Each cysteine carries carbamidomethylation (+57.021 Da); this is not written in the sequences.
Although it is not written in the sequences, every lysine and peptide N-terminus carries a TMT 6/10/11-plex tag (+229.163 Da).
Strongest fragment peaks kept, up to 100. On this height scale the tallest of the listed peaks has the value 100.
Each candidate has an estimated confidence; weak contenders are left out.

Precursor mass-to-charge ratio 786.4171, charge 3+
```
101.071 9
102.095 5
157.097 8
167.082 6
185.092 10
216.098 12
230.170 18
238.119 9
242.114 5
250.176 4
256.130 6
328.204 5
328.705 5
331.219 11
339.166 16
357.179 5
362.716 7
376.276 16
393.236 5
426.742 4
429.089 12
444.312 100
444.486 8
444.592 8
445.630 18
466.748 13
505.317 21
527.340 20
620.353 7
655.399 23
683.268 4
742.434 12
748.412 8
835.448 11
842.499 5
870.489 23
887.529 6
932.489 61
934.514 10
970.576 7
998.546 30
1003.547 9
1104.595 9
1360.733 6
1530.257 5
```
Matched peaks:
* 376.276 = y1
* 505.317 = y2
* 620.353 = y3
* 748.412 = y5
* 932.489 = y7
* 466.748 = y7^2
* 331.219 = b1
* 527.340 = b3
* 655.399 = b4
* 742.434 = b5
* 870.489 = b6
* 998.546 = b7
* 842.499 = a6
* 157.097 = int(PS-28)
* 167.082 = int(PS-18)
* 185.092 = int(PS)
* 216.098 = int(QS)
* 238.119 = int(PSA-18)
* 242.114 = int(PSG)
* 256.130 = int(PSA)
* 357.179 = int(PSAT)
* 101.071 = immonium Q
* 230.170 = tag ion
Sequence: TPVQSQQPSATAPSGADEK 0.99
Monoisotopic mass: 2356.2276 Da
Mass error: +0.8 ppm
Explained intensity: 56%
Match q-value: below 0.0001
Source protein: 26S proteasome non-ATPase regulatory subunit 2 (Psmd2, Q4FZT9)
Measured neutral mass: 2356.229 Da

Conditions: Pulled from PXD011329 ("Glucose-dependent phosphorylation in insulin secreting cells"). The sample was taken from Rattus norvegicus. Cleaved with trypsin. The measurements were made on LTQ Orbitrap Elite.